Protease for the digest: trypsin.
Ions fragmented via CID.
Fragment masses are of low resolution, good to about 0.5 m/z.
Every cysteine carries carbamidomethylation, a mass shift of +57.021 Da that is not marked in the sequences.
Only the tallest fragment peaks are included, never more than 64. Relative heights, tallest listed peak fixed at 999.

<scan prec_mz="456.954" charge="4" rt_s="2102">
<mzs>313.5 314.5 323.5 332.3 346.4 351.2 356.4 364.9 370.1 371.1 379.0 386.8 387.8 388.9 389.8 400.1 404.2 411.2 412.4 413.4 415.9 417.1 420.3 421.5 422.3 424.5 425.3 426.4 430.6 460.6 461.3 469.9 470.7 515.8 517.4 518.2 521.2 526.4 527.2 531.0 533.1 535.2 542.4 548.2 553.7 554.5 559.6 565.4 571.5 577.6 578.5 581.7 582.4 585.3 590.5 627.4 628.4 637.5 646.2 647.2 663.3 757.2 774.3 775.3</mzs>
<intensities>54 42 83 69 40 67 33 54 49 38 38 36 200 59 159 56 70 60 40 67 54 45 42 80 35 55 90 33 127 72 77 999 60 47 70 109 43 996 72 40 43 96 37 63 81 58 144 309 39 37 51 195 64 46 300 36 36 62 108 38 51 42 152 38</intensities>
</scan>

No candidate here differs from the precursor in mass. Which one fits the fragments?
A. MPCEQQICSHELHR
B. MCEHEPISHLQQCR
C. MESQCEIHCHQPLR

A, that is, MPCEQQICSHELHR.

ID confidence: very strong, 99%
Interpreted peaks:
- 425.3: y3
- 389.8: y6++
- 469.9: y7++
- 526.4: y8++
- 590.5: y9++
- 565.4: y13+++
- 518.2: b4
- 646.2: b5
- 774.3: b6
- 387.8: b6++ or y9-H2O+++
- 426.4: y3 isotope
- 647.2: b5 isotope
- 775.3: b6 isotope